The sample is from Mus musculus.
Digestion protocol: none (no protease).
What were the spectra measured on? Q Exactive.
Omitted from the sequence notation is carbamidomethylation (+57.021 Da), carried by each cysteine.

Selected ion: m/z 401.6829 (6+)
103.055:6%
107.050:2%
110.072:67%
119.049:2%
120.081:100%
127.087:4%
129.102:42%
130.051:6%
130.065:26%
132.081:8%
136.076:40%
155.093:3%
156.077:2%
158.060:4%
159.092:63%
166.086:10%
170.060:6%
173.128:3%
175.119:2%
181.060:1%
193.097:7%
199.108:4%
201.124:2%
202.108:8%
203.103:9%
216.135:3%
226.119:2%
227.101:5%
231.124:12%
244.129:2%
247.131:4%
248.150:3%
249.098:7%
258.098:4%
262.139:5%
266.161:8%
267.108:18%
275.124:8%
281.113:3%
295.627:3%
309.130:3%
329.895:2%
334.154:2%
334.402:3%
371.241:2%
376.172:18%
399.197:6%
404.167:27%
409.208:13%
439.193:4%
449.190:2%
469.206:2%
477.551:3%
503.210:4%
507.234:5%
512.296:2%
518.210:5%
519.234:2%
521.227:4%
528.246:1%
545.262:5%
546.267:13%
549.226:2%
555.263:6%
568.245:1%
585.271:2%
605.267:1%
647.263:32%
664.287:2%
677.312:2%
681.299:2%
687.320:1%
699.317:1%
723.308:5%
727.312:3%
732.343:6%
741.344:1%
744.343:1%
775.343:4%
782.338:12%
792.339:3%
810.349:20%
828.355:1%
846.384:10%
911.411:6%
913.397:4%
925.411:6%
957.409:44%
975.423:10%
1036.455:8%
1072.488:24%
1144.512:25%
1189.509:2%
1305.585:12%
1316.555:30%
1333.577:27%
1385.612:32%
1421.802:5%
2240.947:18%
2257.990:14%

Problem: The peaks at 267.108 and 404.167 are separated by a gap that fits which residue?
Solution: With a residue mass of 137.059, histidine (H) matches the gap of 137.059.

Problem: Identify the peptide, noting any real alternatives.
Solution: (ac)-SHHWGYSKHNGPENWHKDF
Confidence in the match: very high
Other contenders: none found

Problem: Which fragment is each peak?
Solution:
- y1, 166.086
- y2, 281.113
- y3, 409.208
- y4, 546.267
- y5, 732.343
- y6, 846.384
- y7, 975.423
- y8, 1072.488
- b1, 130.051
- b2, 267.108
- b3, 404.167
- b4²⁺, 295.627
- b5, 647.263
- b7²⁺, 449.190
- b11, 1333.577
- b12³⁺, 477.551
- y4-H2O, 528.246
- y7-H2O, 957.409
- y18-H2O, 2257.990
- b2-H2O, 249.098
- b9-H2O, 1144.512
- b11-NH3, 1316.555
- b14-H2O²⁺, 828.355
- a3, 376.172
- a11, 1305.585
- internal PE-CO, 199.108
- internal SK, 216.135
- internal PE, 227.101
- internal KD, 244.129
- internal HH-CO, 247.131
- internal KH, 266.161
- internal HH, 275.124
- internal HNG, 309.130
- internal PENWH, 664.287
- imm. H, 110.072
- imm. F, 120.081
- imm. Y, 136.076
- imm. W, 159.092

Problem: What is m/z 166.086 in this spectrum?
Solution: At m/z 166.086: y1, corresponding to the last residue (F), charge 1+.

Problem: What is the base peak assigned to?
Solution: The m/z 120.081 peak is imm. F, meaning the immonium ion of phenylalanine.

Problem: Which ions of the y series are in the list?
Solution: y1, y2, y3, y4, y5, y6, y7 and y8.

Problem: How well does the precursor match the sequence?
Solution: Since the calculated m/z is 401.6826, the error works out to +0.6 ppm.